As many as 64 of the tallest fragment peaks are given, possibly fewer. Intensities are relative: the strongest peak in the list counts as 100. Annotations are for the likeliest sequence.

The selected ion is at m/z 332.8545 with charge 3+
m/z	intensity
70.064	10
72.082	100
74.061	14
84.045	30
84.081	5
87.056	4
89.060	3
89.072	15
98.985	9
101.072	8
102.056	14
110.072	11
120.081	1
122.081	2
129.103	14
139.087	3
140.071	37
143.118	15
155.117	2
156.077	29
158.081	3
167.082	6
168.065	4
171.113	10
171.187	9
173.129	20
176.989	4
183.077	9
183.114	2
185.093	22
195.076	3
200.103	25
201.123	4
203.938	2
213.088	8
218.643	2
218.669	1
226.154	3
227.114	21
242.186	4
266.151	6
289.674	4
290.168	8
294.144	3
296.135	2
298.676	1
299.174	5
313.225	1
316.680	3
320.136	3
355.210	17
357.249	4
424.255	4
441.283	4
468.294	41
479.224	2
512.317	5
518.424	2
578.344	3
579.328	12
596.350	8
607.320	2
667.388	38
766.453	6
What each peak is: y1 +H at 156.077; y2 +A at 227.114; y3 +K at 355.210; y4 +I at 468.294; y5 +Q at 596.350; y5++ at 298.676; y6 +A at 667.388; y7 +V at 766.453; y5-NH3 at 579.328; y5-NH3++ at 290.168; b2-H2O at 213.088; a1 at 102.056; internal VA-CO at 143.118; internal VA at 171.113; internal TV-CO at 173.129; internal TV-H2O at 183.114; internal AQ at 200.103; internal TV at 201.123; internal IK at 242.186; internal VAQ at 299.174; internal IKA at 313.225; internal AQIK at 441.283; immonium V at 72.082; immonium T at 74.061; immonium E-H2O at 84.045; immonium K-NH3 at 84.081; immonium Q at 101.072; immonium H at 110.072
Match: ETVAQIKAH
Match confidence: 99%
PTMs: none; Elemental formula: C43H73N13O14; Theoretical neutral mass: 995.5400 Da; Explained intensity: 69%; Protein: Ubiquitin-like FUBI-ribosomal protein eS30 fusion protein (FAU, P62861); Protein's organism: Homo sapiens; Observed mass: 995.542 Da; Order not fixed by the main ion series: E1-T2

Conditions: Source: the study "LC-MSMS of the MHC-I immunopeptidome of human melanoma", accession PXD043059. Taxonomy: Homo sapiens. Conditions of this sample: extract: MHC class I immunoprecipitated peptides. A protease was not used on the sample before the peptides were measured. Spectra from orbitrap.